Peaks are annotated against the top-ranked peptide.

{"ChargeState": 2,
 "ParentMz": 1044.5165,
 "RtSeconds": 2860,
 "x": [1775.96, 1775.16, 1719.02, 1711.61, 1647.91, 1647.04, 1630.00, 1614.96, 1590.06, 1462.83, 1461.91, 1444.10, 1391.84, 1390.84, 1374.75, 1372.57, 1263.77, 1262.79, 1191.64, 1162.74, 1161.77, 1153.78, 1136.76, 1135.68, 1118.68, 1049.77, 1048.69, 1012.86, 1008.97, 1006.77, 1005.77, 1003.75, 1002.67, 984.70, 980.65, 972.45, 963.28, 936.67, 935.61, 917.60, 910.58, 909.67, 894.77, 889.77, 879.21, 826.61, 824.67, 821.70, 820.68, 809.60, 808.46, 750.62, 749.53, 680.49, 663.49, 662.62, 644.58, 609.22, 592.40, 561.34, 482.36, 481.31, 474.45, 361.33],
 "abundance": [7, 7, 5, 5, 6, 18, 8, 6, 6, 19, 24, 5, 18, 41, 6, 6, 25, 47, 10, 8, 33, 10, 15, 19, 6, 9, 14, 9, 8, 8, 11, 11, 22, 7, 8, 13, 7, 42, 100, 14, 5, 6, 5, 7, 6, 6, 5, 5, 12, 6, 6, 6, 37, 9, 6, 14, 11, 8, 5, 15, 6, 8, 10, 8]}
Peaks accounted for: y3 +EGR (361.33), y4 +L (474.45), y5 +S (561.34), y6 +T (662.62), y7 +S (749.53), y8 +A (820.68), y9 +S(fo) (935.61), y10 +I (1048.69), y11 +L (1161.77), y12 +T (1262.79), y13 +Q (1390.84), y14 +A (1461.91), y15 +Q (1590.06), y16 +G (1647.04), y18 +GA (1775.16), y20(2+) +GQ (980.65), b10 (826.61), b13 +TLI (1153.78), b18 (1614.96), y6-H2O (644.58), y9-H2O (917.60), y16-NH3 (1630.00), y18-H2O(2+) (879.21), b7-H2O (481.31), b9-H2O (680.49), b10-H2O (808.46), b10-NH3 (809.60), b11-H2O (909.67), b13-H2O (1135.68), y6 M+1 (663.49), y7 M+1 (750.62), y8 M+1 (821.70), y9 M+1 (936.67), y10 M+1 (1049.77), y11 M+1 (1162.74), y12 M+1 (1263.77), y13 M+1 (1391.84), y14 M+1 (1462.83), y16 M+1 (1647.91), y18 M+1 (1775.96)
Putative IDs: {"GAGQGAGQAQTLIS(fo)ASTSLEGR": "fairly high, 90%"}
Chemical formula: C84H142N28O34; Theoretical neutral mass: 2087.0243 Da; Error: -2.8 ppm; Bonds covered: 16 of 21; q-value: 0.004; Protein match: Period circadian protein (per, P07663); Protein's organism: Drosophila melanogaster; Measured neutral mass: 2087.018 Da; Order not fixed by the main ion series: G1-A2, G3-Q4, G5-A6, E20-R22

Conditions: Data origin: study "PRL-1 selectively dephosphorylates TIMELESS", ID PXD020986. This sample is of Drosophila melanogaster origin. S2 cells transfected with kinases, tagged TIM/PER and PRL-1 or PRL-1 dsRNA; copper induction, MG132 and cycloheximide; immunoprecipitation, SDS-PAGE band excision, in-gel digestion; LTQ Orbitrap Elite phosphosite identification (Proteome Discoverer msf results). The sample: strain: S2; material: cells, immunoprecipitated gel band. The protease here was trypsin. Which instrument and fragmentation? LTQ Orbitrap Elite and CID. Fragments were measured at unit resolution, so match them within 0.5 m/z.